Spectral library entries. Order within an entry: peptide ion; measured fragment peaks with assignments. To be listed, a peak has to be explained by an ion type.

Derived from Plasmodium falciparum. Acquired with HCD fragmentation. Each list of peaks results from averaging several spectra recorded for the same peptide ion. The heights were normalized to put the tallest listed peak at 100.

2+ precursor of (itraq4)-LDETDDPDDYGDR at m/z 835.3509
136.0760; 7 [imm(Y)]
145.1084; 20 [cleaved tag]
158.0928; 5 [y1-NH3+]
175.1194; 34 [y1+]
213.0876; 3 [internal DP]
230.1987; 7 [a1+]
258.1937; 9 [b1+]
273.1204; 3 [y2-NH3+]
328.1149; 6 [internal DDP]
330.1416; 4 [y3-NH3+]
347.1683; 4 [y3+]
373.2212; 28 [b2+]
474.2691; 6 [a3+]
493.2052; 4 [y4-NH3+]
502.2646; 17 [b3+]
510.2319; 65 [y4+]
585.3018; 5 [b4-H2O+]
603.3128; 5 [b4+]
625.2592; 32 [y5+]
718.3396; 20 [b5+]
815.3541; 4 [b6-H2O+]
819.3277; 3 [y7-H2O+]
820.3155; 3 [y7-NH3+]
833.3671; 40 [b6+]
837.3394; 100 [y7+]
952.3665; 12 [y8+]
1067.3939; 4 [y9+]
1160.4730; 4 [b9+]
1168.4421; 6 [y10+]
1297.4829; 4 [y11+]
1412.5118; 7 [y12+]
Probability: 99%